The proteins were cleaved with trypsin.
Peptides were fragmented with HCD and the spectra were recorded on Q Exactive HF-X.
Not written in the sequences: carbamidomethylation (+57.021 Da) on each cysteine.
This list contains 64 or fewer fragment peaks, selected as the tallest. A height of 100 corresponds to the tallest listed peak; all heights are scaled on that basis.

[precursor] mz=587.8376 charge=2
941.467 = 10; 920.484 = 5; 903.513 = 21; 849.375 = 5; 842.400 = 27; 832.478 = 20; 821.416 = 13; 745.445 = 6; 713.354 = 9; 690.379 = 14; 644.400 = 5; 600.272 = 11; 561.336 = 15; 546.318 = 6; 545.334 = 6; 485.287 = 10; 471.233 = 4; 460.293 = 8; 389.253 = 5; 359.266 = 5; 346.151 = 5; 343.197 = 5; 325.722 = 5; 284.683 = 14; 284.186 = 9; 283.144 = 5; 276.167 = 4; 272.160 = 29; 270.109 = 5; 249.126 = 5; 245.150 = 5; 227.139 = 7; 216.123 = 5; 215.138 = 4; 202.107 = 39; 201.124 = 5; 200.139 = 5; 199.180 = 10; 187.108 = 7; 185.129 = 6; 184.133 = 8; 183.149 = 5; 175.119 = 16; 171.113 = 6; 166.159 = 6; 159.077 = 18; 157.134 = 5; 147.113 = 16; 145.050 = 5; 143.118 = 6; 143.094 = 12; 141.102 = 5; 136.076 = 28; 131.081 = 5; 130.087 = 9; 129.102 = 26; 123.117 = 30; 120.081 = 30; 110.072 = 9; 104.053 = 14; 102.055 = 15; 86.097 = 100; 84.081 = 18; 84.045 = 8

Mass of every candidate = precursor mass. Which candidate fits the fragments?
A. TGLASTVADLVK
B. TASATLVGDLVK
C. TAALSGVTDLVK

The answer is A.

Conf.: almost certain, 99%
Peaks accounted for: 84.081 Imm-K-NH3 | 86.097 Imm-L/I | 129.102 y1-H2O | 130.087 y1-NH3 | 131.081 a2 | 147.113 y1 | 159.077 b2 | 272.160 b3 | 343.197 b4 | 359.266 y3 | 545.334 y5 | 644.400 y6 | 745.445 y7 | 832.478 y8 | 903.513 y9